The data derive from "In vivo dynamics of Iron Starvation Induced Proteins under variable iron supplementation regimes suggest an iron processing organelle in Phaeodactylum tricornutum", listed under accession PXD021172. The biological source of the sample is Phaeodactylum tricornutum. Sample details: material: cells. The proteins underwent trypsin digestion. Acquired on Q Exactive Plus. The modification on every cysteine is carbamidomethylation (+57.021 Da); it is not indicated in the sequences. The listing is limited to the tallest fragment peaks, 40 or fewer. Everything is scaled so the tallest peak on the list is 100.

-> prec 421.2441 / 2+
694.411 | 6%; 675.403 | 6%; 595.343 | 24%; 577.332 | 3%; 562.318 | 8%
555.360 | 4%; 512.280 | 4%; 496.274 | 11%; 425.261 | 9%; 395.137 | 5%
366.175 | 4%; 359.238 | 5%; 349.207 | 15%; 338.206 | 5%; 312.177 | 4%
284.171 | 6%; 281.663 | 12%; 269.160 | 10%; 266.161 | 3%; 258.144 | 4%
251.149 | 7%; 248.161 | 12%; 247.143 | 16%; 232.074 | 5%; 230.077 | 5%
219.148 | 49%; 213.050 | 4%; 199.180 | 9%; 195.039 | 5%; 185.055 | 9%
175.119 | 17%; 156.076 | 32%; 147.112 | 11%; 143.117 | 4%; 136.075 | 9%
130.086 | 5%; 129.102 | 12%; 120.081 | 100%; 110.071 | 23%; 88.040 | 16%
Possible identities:
1. FVVFTTK	99%
Molecular formula: C42H64N8O10
Precursor error: -1.1 ppm
Intensity explained: 53%
Bonds covered: 6 of 6
From protein: glycerol kinase (PTTT1_LOCUS44044, A0A8J9SF70)
Residues whose order the peaks leave open: none
Peak labels: 147.112 = y1 +K; 248.161 = y2 +T; 349.207 = y3 +T; 496.274 = y4 +F; 595.343 = y5 +V; 694.411 = y6 +V; 247.143 = b2 +FV; 129.102 = y1-H2O; 130.086 = y1-NH3; 577.332 = y5-H2O; 219.148 = a2; 120.081 = imm. F